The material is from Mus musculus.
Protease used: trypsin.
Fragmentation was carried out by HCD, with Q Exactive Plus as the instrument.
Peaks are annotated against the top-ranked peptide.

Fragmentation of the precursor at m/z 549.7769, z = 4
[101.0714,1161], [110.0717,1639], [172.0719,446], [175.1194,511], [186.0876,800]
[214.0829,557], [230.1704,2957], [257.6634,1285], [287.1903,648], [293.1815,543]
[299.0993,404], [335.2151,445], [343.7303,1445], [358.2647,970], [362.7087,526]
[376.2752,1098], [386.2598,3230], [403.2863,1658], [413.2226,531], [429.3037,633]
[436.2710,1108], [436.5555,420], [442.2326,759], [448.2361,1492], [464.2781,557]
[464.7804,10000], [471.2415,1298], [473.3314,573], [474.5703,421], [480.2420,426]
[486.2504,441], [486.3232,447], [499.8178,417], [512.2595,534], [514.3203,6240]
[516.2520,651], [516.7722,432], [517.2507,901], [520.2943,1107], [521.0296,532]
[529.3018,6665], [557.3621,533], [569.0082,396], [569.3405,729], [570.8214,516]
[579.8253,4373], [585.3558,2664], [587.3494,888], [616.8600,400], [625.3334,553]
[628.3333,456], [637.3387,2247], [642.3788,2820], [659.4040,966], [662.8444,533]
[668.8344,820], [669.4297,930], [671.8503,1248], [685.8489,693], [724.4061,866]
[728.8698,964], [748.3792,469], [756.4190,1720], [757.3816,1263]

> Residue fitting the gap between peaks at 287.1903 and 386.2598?
The spacing of 99.0695 matches valine (V), whose residue mass is 99.0684.

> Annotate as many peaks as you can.
101.07 -> immonium Q, 172.07 -> internal GN, 186.09 -> internal GQ, 230.17 -> whole tag, 287.19 -> b1, 335.22 -> y4-17^2, 343.73 -> y4^2, 358.26 -> a2, 376.28 -> y1, 386.26 -> b2, 436.27 -> y6^2, 464.78 -> y7^2, 486.32 -> a3, 514.32 -> b3, 520.29 -> y8-18^2, 529.30 -> y8^2, 557.36 -> a4, 570.82 -> y9-18^2, 579.83 -> y9^2, 585.36 -> b4, 628.33 -> y10-18^2, 637.34 -> y10^2, 642.38 -> b5, 669.43 -> y4-17, 671.85 -> y11-98^2, 728.87 -> y12-98^2, 756.42 -> b6, 757.38 -> y13-98^2

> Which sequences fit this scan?
1) [TMT6plex]-GVQAGNS[Phospho]DTEGGQPGRK[TMT6plex] - 85%
2) [TMT6plex]-GVQAGNSDT[Phospho]EGGQPGRK[TMT6plex] - 10%
Positional isomers that this scan does not fully resolve.